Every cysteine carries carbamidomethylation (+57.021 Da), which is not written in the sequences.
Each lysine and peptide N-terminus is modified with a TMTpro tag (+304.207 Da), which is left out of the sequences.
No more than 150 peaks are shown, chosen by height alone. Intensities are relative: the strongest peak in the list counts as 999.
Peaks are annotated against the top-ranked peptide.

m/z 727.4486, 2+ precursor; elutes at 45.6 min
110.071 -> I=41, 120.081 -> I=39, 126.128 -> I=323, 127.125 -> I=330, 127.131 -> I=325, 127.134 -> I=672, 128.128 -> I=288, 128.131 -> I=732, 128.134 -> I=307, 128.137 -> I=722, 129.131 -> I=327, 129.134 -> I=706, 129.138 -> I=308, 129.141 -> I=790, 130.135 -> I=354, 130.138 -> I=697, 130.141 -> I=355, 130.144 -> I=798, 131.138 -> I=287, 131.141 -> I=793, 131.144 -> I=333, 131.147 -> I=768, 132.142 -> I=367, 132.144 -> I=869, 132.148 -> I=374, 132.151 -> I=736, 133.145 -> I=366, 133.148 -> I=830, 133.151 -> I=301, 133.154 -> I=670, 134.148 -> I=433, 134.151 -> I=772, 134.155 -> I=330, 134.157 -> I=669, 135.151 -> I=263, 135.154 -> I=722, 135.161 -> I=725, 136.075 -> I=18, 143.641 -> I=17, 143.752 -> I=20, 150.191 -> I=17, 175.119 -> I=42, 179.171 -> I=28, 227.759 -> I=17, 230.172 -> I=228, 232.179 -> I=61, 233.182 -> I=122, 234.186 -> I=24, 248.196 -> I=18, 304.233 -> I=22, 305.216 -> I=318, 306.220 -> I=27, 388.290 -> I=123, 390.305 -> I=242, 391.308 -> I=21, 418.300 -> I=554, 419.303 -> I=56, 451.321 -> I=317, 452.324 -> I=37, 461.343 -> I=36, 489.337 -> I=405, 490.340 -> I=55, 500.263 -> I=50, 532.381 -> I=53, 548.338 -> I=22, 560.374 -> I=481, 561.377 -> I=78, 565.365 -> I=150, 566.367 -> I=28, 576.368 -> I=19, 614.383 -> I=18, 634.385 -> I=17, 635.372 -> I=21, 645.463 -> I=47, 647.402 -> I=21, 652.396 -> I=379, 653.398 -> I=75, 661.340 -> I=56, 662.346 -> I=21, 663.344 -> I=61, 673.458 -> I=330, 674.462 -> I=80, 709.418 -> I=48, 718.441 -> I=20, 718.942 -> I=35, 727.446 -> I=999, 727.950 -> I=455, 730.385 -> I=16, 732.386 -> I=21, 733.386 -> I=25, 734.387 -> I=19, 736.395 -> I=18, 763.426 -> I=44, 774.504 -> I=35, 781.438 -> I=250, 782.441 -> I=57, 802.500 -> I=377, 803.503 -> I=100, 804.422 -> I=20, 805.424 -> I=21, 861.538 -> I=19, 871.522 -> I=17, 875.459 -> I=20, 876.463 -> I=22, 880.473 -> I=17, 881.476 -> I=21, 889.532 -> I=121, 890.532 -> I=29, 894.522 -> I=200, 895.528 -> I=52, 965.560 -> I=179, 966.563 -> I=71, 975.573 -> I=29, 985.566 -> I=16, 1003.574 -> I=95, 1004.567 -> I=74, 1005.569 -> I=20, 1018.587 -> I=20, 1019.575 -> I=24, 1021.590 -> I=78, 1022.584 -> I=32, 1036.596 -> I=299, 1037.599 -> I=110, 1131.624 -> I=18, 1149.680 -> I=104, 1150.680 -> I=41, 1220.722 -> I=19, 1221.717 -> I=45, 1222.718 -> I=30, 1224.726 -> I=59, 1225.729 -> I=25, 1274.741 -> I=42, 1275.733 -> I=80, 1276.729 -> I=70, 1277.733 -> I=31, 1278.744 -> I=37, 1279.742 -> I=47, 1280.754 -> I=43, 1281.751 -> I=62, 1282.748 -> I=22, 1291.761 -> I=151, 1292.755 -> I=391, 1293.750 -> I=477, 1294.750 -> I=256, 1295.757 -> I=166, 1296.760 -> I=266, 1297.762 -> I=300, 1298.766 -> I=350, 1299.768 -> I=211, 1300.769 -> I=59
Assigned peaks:
451.321: y1 +K
565.365: y2 +N
652.396: y3 +S
781.438: y4 +E
894.522: y5 +L
965.560: y6 +A
1036.596: y7 +A
418.300: b1 +L
489.337: b2 +A
560.374: b3 +A
673.458: b4 +L
802.500: b5 +E
889.532: b6 +S
1003.574: b7 +N
548.338: y2-NH3
634.385: y3-H2O
635.372: y3-NH3
763.426: y4-H2O
1018.587: y7-H2O
1019.575: y7-NH3
871.522: b6-H2O
985.566: b7-H2O
390.305: a1
461.343: a2
532.381: a3
645.463: a4
774.504: a5
861.538: a6
718.441: precursor-H2O²⁺
718.942: precursor-NH3²⁺
727.446: precursor²⁺
305.216: intact tag
126.128: reporter
127.125: reporter
127.131: reporter
127.134: reporter
128.128: reporter
128.131: reporter
128.134: reporter
128.137: reporter
129.131: reporter
129.134: reporter
129.138: reporter
129.141: reporter
130.135: reporter
130.138: reporter
130.141: reporter
130.144: reporter
131.138: reporter
131.141: reporter
131.144: reporter
131.147: reporter
132.142: reporter
132.144: reporter
132.148: reporter
132.151: reporter
133.145: reporter
133.148: reporter
133.151: reporter
133.154: reporter
134.148: reporter
134.151: reporter
134.155: reporter
134.157: reporter
135.151: reporter
135.154: reporter
135.161: reporter
306.220: intact tag iso1
391.308: a1 iso1
419.303: b1 iso1
452.324: y1 iso1
490.340: b2 iso1
561.377: b3 iso1
566.367: y2 iso1
653.398: y3 iso1
674.462: b4 iso1
727.950: precursor²⁺ iso1
782.441: y4 iso1
803.503: b5 iso1
890.532: b6 iso1
895.528: y5 iso1
966.563: y6 iso1
1037.599: y7 iso1
First choice: LAALESNK
Assignment confidence: secure, 99%
PTMs: only the fixed ones
Elemental formula: C52[13C]14H114N12[15N]4O19
Theoretical neutral mass: 1452.8797 Da
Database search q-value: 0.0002
From protein: Serine/threonine-protein kinase tousled-like 1 (TLK1, Q9UKI8)
Position in protein: 221-228
Species: Homo sapiens
Precursor neutral mass: 1452.883 Da

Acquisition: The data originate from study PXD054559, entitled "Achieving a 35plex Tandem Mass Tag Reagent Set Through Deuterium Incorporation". Sample: Homo sapiens. Sample details: material: cells. The digesting enzyme was trypsin. Note that fragmentation was by HCD.